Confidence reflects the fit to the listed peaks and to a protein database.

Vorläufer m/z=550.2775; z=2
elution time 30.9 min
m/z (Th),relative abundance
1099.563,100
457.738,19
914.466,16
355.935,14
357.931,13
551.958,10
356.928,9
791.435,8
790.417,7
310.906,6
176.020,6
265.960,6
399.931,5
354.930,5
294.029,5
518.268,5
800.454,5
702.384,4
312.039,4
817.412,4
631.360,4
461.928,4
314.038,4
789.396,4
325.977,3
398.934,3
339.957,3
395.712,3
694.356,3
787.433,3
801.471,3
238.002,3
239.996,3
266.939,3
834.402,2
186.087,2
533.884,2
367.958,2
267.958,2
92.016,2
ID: ANPDALSQQR
Assignment confidence: 0.99
Could also be: -
Mods: none
Monoisotopic mass: 1098.5418 Da
Error: -1.2 ppm
Cleavages seen: 5 of 9
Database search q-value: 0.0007
Measured neutral mass: 1098.540 Da
Fragment assignments: 186.087 [b(2)]; 457.738 [y(8) 2+]; 518.268 [y(4)]; 631.360 [y(5)]; 702.384 [y(6)]; 817.412 [y(7)]; 914.466 [y(8)]

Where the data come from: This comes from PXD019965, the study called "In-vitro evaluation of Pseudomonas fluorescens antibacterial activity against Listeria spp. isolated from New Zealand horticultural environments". Sample source (organism): Pseudomonas fluorescens. Conditions of this sample: material: cells; medium: BHI broth; time: 24 h growth; extract: whole-cell lysate, tryptic digest. Proteins were cut into peptides with trypsin. Spectra from TripleTOF 6600.